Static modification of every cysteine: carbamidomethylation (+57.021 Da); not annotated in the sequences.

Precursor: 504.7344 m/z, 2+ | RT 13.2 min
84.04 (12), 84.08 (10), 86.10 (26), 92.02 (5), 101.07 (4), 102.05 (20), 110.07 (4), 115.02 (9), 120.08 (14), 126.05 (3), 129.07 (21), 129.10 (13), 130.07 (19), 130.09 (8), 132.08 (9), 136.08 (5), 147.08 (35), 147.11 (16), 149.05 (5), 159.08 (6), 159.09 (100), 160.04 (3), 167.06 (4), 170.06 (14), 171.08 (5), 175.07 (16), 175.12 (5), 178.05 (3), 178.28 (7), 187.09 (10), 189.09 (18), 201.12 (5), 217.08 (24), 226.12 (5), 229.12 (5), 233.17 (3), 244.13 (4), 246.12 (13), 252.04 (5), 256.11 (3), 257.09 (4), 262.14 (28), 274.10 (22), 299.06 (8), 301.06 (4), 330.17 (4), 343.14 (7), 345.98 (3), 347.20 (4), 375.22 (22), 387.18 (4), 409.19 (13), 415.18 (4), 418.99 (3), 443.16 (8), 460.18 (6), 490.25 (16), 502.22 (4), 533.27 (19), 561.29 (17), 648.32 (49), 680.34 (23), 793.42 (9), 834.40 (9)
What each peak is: {"y1": 147.11, "y2": 262.14, "y3": 375.22, "y4": 490.25, "y5": 561.29, "y6": 648.32, "y7": 834.40, "b2": 175.07, "y1-H2O": 129.10, "y1-NH3": 130.09, "y2-H2O": 244.13, "y7-NH3(2+)": 409.19, "b3-H2O": 343.14, "a2": 147.08, "int SA": 159.08, "int DL-CO": 201.12, "int DL": 229.12, "int SAD": 274.10, "int SADL": 387.18, "int ADLD": 415.18, "int WSAD": 460.18, "immonium K-NH3": 84.08, "immonium L/I": 86.10, "immonium W": 159.09}
Candidates, best first:
1) SSWSADLDK | 99%
Mods: none; Intensity explained: 56%; Protein: Tumor necrosis factor receptor superfamily member 12A (TNFRSF12A, Q9NP84); Position in protein: 40-48; Organism: Homo sapiens; Observed mass: 1007.454 Da

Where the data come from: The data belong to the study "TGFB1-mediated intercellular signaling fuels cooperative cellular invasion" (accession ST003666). Organism of origin: Homo sapiens. Recorded for this sample: material: conditioned medium; strain: follower subpopulation. Proteins were cut into peptides with trypsin. Precursors were fragmented using HCD; instrument: Thermo Orbitrap Fusion Lumos Tribrid.